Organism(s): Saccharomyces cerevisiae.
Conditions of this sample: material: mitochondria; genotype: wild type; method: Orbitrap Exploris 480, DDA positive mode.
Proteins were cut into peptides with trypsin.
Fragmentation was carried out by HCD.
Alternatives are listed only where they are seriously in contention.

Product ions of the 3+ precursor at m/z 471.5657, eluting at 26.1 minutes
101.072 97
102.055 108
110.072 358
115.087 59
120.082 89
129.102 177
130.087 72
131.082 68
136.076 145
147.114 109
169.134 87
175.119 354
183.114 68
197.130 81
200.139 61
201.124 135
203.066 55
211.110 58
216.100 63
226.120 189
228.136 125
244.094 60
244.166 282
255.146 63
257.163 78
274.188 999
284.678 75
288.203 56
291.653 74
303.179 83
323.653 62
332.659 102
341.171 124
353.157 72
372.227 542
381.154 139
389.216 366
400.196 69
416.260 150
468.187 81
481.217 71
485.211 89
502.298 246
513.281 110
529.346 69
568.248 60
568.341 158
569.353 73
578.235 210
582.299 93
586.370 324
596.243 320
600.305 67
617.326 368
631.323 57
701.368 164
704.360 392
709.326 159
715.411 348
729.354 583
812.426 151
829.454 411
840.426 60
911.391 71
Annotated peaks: 175.119 = y1; 274.188 = y2; 389.216 = y3; 502.298 = y4; 617.326 = y5; 704.360 = y6; 244.094 = b3; 381.154 = b4; 468.187 = b5; 596.243 = b6; 709.326 = b7; 911.391 = b9; 257.163 = y2-NH3; 600.305 = y5-NH3; 578.235 = b6-H2O; 216.100 = a3; 353.157 = a4; 568.248 = a6; 183.114 = int LS-H2O; 201.124 = int LS; 203.066 = int SD; 101.072 = Q immonium; 110.072 = H immonium
ID: DGAHSQLSDIDVR, 0.99
Precursor mass error: +4.3 ppm; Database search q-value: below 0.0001; Measured neutral mass: 1411.675 Da; Order not shown by the fragments: D1-A3
Likely co-fragmented peptide: RENLSEIPVPQK (3+, m/z 470.60): 147.114 = y1; 372.227 = y3; 400.196 = b3; 513.281 = b4; 729.354 = b6